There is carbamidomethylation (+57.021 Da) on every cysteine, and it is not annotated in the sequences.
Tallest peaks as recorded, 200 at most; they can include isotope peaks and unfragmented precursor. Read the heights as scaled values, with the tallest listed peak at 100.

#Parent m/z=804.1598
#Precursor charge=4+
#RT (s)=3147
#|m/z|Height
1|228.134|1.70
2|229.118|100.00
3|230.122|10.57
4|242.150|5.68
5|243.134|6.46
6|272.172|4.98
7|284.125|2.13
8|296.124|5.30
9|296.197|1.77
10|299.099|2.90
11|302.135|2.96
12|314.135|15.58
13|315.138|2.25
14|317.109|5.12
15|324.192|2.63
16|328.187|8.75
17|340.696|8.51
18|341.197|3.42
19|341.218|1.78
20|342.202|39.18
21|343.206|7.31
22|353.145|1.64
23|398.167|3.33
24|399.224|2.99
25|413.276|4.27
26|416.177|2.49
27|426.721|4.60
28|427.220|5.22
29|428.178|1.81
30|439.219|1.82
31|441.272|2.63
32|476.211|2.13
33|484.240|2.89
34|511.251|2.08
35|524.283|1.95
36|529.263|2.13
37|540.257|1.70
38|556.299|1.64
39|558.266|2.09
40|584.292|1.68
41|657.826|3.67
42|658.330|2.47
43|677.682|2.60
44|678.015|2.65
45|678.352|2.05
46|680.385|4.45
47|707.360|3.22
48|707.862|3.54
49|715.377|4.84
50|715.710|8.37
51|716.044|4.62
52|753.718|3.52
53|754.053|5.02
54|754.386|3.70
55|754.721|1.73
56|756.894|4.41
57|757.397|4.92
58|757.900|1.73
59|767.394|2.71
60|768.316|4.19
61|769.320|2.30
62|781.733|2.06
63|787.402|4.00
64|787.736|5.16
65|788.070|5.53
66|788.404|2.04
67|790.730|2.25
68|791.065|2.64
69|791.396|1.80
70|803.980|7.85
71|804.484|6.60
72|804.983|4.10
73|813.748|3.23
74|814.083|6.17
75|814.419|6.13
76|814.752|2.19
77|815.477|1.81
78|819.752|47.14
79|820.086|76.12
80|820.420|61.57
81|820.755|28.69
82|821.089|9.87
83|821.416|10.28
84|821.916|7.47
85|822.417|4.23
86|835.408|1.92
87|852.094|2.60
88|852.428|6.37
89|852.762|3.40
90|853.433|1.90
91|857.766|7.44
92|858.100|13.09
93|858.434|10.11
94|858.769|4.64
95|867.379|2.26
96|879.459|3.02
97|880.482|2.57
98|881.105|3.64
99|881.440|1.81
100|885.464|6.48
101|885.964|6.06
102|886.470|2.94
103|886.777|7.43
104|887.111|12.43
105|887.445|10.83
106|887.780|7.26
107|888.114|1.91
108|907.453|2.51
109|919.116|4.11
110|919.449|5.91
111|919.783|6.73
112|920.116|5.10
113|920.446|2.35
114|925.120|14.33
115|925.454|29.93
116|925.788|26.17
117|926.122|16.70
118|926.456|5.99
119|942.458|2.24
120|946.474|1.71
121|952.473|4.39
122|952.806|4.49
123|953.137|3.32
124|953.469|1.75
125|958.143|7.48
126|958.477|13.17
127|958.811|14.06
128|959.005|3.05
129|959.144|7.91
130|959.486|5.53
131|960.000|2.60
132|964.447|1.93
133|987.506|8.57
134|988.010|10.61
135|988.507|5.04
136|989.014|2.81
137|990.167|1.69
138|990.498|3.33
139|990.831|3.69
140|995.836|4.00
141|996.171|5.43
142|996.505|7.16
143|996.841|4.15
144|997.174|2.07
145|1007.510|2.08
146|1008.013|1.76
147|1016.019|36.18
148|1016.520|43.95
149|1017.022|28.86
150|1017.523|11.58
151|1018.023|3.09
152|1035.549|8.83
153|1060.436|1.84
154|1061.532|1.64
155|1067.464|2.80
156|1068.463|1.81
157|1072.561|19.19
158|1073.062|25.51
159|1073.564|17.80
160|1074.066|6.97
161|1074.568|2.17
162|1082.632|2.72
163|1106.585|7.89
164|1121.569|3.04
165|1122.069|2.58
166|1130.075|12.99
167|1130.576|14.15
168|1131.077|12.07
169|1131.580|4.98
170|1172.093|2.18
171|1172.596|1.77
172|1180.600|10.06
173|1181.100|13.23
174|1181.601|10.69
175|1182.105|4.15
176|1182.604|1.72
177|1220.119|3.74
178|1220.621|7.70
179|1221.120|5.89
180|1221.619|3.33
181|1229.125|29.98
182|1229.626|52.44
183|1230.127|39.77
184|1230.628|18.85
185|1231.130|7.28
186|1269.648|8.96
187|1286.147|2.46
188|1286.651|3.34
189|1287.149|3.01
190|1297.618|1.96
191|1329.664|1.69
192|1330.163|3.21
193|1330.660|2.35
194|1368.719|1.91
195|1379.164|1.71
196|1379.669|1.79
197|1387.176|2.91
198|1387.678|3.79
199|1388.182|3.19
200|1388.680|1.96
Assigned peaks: y_4 524.28, y_5 680.39, y_5^2 340.70, y_7 852.43, y_7^2 426.72, y_10^2 584.29, y_11^2 657.83, y_12^2 707.36, y_13^2 756.89, y_15^2 885.46, y_16^2 959.01, y_17^2 987.51, y_18^2 1016.02, y_18^3 677.68, y_19^2 1072.56, y_19^3 715.38, y_20^2 1130.08, y_20^3 753.72, y_21^2 1180.60, y_21^3 787.40, y_22^2 1229.13, y_22^3 819.75, y_23^2 1286.15, y_23^3 857.77, y_24^2 1329.66, y_24^3 886.78, y_25^2 1387.18, y_25^3 925.12, y_26^3 958.14, y_27^3 995.84, b_2 229.12, b_3 342.20, b_4 441.27, b_5 556.30, b_13 1297.62, y_7-NH3 835.41, y_8-NH3 964.45, y_18-NH3^2 1007.51, y_20-NH3^2 1121.57, y_21-NH3^2 1172.09, y_22-H2O^2 1220.12, y_22-NH3^2 1220.62, b_3-H2O 324.19, a_4 413.28, internal LGG 228.13, internal EL 243.13, internal VDS-H2O 284.13, internal PTD-H2O 296.12, internal DSN-H2O 299.10, internal VDS 302.14, internal PTD 314.14, internal DSN 317.11, internal LVD 328.19, internal VDSN 416.18, internal PTDL 427.22, internal NPTD 428.18, internal PTDLG 484.24, b_2 iso1 230.12, internal PTD iso1 315.14, y_5^2 iso1 341.20, b_3 iso1 343.21, y_11^2 iso1 658.33, y_18^3 iso1 678.02, y_18^3 iso2 678.35, y_12^2 iso1 707.86, y_19^3 iso1 715.71, y_19^3 iso2 716.04, y_20^3 iso1 754.05, y_20^3 iso2 754.39, y_20^3 iso3 754.72, y_13^2 iso1 757.40, y_13^2 iso2 757.90, y_21^3 iso1 787.74, y_21^3 iso2 788.07, y_21^3 iso3 788.40, y_22^3 iso1 820.09, y_22^3 iso2 820.42, y_22^3 iso3 820.76, y_7 iso1 853.43, y_23^3 iso1 858.10, y_23^3 iso2 858.43, y_23^3 iso3 858.77, y_15^2 iso1 885.96, y_15^2 iso2 886.47, y_24^3 iso1 887.11, y_24^3 iso2 887.45, y_24^3 iso3 887.78, y_25^3 iso1 925.45, y_25^3 iso2 925.79, y_25^3 iso3 926.12, y_26^3 iso1 958.48, y_26^3 iso2 958.81, y_26^3 iso3 959.14, y_17^2 iso1 988.01, y_17^2 iso2 988.51, y_17^2 iso3 989.01, y_27^3 iso1 996.17, y_27^3 iso2 996.51, y_27^3 iso3 996.84, y_18-NH3^2 iso1 1008.01, y_18^2 iso1 1016.52, y_18^2 iso2 1017.02, y_18^2 iso3 1017.52, y_19^2 iso1 1073.06, y_19^2 iso2 1073.56, y_19^2 iso3 1074.07, y_20-NH3^2 iso1 1122.07, y_20^2 iso1 1130.58, y_20^2 iso2 1131.08, y_20^2 iso3 1131.58, y_21-NH3^2 iso1 1172.60, y_21^2 iso1 1181.10, y_21^2 iso2 1181.60, y_21^2 iso3 1182.11, y_22-NH3^2 iso1 1221.12, y_22-NH3^2 iso2 1221.62, y_22^2 iso1 1229.63, y_22^2 iso2 1230.13, y_22^2 iso3 1230.63, y_23^2 iso1 1286.65, y_23^2 iso2 1287.15, y_24^2 iso1 1330.16, y_24^2 iso2 1330.66, y_25^2 iso1 1387.68, y_25^2 iso2 1388.18, y_25^2 iso3 1388.68
ID: VELVDSNPTDLGGFKEVVFSVEGDRVYSR
Reliability: near certain, 99%
Elemental formula: C142H221N37O48
Calculated monoisotopic mass: 3212.5990 Da
Mass error: +3.5 ppm
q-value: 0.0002
Species: Coprothermobacter proteolyticus

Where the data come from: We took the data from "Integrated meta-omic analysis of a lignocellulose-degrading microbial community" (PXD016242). Recorded for this sample: organism: SEM1b microbial consortium (Ruminiclostridium thermocellum, Coprothermobacter proteolyticus, Methanothermobacter thermautotrophicus and others); material: cells from culture; medium: spruce cellulose medium; time: 23 h. Proteins were digested with trypsin. Instrument: Q Exactive (fragmentation by HCD).